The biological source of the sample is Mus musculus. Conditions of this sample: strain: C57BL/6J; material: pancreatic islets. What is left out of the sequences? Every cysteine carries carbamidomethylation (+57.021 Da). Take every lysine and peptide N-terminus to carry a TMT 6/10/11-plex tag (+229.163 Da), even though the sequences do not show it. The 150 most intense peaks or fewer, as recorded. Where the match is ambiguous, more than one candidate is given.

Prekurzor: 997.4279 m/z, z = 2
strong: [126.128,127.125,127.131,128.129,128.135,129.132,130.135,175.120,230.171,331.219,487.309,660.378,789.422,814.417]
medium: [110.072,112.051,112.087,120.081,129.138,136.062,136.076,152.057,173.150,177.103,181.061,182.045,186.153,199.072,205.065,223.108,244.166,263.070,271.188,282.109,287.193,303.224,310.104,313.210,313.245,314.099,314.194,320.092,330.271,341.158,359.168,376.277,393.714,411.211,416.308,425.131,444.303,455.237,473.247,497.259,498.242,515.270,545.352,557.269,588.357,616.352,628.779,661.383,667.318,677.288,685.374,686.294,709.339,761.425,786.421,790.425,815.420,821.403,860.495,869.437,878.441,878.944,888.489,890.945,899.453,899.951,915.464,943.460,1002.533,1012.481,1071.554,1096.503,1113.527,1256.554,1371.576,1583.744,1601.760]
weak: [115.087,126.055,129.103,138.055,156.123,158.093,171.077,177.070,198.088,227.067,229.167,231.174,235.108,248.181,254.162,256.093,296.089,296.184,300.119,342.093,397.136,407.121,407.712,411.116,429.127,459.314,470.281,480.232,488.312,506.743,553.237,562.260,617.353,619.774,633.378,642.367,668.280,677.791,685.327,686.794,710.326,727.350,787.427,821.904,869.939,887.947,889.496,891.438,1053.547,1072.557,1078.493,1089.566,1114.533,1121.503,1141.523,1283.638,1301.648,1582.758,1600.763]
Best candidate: TLTDEVNS[+79.9663]PDS[+79.9663]DRR (confidence 0.99)
Chemical formula: C71[13C]4H127N22[15N]O36P2
Theoretical neutral mass: 1992.8394 Da
Error: +0.9 ppm
Cleavages seen: 8 of 13
Protein's organism: Mus musculus
Measured neutral mass: 1992.841 Da
Peak assignments:
y(1) 175.12
b(1) 331.22
b(2) 444.30
b(3) 545.35
b(4) 660.38
b(5) 789.42
b(6) 888.49
b(7) 1002.53
y(1)-NH3 158.09
y(2)-H2O 313.21
y(2)-NH3 314.19
y(4)-H3PO4 515.27
y(6)-H3PO4 727.35
b(4)-H2O 642.37
b(8)-H3PO4 1071.55
b(10)-H3PO4 1283.64
a(1) 303.22
a(2) 416.31
a(5) 761.43
a(6) 860.50
imm R-NH3 112.09
tag ion 230.17
tag reporter 126.13
tag reporter 127.13
tag reporter 127.13
tag reporter 128.13
tag reporter 128.14
tag reporter 129.13
tag reporter 129.14
tag reporter 130.14
tag ion isotope 231.17
b(4) isotope 661.38
b(5) isotope 790.43
b(6) isotope 889.50
b(8)-H3PO4 isotope 1072.56